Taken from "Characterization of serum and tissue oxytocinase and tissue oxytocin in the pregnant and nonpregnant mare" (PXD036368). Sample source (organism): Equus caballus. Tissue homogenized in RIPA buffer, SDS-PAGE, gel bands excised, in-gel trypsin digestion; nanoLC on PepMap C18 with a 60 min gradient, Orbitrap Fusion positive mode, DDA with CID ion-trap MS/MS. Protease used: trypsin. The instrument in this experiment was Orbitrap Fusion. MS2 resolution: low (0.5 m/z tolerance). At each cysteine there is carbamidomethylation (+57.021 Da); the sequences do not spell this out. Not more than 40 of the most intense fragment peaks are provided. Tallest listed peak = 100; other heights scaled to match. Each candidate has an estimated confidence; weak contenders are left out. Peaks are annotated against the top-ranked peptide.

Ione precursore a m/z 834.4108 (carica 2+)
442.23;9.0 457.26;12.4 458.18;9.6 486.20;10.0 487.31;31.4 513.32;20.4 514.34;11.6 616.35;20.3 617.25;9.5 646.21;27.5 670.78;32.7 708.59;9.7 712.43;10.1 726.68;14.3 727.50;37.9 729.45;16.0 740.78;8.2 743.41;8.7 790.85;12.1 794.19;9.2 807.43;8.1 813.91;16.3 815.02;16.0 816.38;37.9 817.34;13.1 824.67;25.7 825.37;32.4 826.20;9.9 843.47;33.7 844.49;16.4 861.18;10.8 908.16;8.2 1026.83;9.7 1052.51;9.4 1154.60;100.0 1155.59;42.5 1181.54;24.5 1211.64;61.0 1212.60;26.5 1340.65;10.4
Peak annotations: -
Likeliest peptide: unassigned